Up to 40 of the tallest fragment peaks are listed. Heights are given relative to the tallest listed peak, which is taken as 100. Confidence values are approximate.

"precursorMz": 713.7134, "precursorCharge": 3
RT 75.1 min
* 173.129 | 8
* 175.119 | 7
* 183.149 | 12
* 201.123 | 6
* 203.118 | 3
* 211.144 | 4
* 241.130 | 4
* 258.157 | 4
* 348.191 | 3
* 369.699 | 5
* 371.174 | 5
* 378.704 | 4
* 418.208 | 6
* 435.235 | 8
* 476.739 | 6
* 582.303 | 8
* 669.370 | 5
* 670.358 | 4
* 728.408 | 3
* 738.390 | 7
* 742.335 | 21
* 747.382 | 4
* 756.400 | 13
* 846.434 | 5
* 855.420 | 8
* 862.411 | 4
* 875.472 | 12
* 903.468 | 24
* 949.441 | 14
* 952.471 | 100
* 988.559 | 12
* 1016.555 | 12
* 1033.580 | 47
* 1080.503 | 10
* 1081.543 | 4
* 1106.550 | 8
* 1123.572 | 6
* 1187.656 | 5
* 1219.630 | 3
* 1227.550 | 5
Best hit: TRPSLNSFIK[Carbamyl]PIC[Carbamidomethyl]FPYR - 90%
Calculated monoisotopic mass: 2138.1095 Da | Taxon: Dreissena polymorpha | Order not shown by the fragments: T1-R2, P3-N6, P15-Y16
Interpreted peaks: y1 = 175.119, y3 = 435.235, y4 = 582.303, y5 = 742.335, y6 = 855.420, y7 = 952.471, y7^2+ = 476.739, y8 = 1123.572, b2 = 258.157, b6 = 669.370, b7 = 756.400, b7^2+ = 378.704, b8 = 903.468, b9 = 1016.555, b10 = 1187.656, y3-NH3 = 418.208, y8-NH3 = 1106.550, y9-NH3 = 1219.630, b2-NH3 = 241.130, b7-H2O = 738.390, b7-H2O^2+ = 369.699, a7 = 728.408, a8 = 875.472, a9 = 988.559, int SL-CO = 173.129, int PI-CO = 183.149, int SL = 201.123, int PI = 211.144, int SFI = 348.191, int PIC[Carbamidomethyl] = 371.174

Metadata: The biological material was derived from Dreissena polymorpha. The digesting enzyme was trypsin. Instrument used: Q Exactive HF.